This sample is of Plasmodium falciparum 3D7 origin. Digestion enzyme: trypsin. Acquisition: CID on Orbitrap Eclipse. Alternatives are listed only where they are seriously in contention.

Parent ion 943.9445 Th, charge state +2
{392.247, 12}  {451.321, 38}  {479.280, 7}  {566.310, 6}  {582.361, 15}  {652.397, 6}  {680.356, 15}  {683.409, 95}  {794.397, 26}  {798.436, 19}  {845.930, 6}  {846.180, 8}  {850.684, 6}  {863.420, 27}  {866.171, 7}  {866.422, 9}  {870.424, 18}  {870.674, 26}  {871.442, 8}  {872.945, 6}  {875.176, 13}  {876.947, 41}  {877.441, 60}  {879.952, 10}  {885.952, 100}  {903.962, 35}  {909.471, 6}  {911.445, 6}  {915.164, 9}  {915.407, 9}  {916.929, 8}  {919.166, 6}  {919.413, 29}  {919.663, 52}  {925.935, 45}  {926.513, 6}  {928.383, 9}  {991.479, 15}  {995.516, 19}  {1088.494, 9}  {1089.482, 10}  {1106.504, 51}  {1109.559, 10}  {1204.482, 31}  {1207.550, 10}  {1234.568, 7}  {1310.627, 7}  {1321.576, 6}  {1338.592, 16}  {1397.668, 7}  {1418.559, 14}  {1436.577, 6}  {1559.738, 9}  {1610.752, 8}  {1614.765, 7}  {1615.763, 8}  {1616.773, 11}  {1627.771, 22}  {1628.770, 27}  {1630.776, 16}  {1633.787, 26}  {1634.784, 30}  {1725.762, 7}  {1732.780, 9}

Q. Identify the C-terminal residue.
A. Residue: lysine (K).

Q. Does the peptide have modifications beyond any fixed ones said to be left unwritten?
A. Yes, report a TMTpro tag on the N-terminus, phosphorylation on S6 and a TMTpro tag on K11.

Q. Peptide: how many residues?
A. The peptide is 11 residues long.

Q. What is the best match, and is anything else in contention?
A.
#1 (tmtpro)-SSSNNS(ph)QDTMK(tmtpro) (confidence 99%)

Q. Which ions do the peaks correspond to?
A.
451.321 y1
582.361 y2
683.409 y3
798.436 y4
1321.576 y8
392.247 b1
479.280 b2
566.310 b3
680.356 b4
794.397 b5
1204.482 b8
1436.577 b10
909.471 y5-NH3
995.516 y6-H3PO4
1109.559 y7-H3PO4
1310.627 y9-H3PO4
1397.668 y10-H3PO4
863.420 b6-H3PO4
991.479 b7-H3PO4
1106.504 b8-H3PO4
1338.592 b10-H3PO4
1418.559 b10-H2O

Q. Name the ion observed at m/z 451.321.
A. The signal at m/z 451.321 corresponds to y1, namely the last residue (K), charge 1+.

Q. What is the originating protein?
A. ENTH domain-containing protein (PF3D7_1459600, Q8IKN5), residues 130 to 140.